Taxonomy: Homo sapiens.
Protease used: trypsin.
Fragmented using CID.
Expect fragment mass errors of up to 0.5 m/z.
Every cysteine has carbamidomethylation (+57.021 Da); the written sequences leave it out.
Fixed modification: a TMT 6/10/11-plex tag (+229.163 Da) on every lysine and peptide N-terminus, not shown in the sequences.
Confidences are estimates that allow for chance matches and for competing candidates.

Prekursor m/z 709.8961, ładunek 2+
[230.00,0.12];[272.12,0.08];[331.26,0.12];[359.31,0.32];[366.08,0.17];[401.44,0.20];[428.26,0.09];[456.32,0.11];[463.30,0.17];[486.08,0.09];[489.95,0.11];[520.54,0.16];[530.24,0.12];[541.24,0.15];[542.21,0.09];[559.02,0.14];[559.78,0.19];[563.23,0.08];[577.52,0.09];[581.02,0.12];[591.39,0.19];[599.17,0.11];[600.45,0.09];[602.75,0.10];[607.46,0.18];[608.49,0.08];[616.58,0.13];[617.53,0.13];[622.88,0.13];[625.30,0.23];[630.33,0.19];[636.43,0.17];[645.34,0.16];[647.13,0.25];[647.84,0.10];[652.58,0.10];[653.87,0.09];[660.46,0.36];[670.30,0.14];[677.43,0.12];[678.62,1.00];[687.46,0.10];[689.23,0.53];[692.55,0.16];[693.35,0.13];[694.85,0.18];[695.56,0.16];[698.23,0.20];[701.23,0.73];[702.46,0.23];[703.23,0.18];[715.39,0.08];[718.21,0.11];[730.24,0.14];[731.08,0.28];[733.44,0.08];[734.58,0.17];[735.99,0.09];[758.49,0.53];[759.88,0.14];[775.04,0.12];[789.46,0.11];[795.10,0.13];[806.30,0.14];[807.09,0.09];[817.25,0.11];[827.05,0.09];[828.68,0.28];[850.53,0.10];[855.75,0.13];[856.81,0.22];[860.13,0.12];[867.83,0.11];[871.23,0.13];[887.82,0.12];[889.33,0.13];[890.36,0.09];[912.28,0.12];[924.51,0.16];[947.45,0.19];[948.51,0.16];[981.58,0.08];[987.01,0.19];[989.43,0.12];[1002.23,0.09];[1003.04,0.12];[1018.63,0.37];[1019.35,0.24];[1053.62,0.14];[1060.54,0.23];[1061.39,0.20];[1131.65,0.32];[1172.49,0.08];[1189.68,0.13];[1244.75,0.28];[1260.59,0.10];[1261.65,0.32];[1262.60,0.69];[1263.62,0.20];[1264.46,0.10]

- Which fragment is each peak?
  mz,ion
401.44,y3
789.46,y6
359.31,b1
630.33,b4
758.49,b5
1018.63,b7
1131.65,b8
1244.75,b9
331.26,a1
701.23,parent-H2O++

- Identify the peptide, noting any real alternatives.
  ELSAQMELLR - 99%

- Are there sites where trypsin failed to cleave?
  Zero missed sites.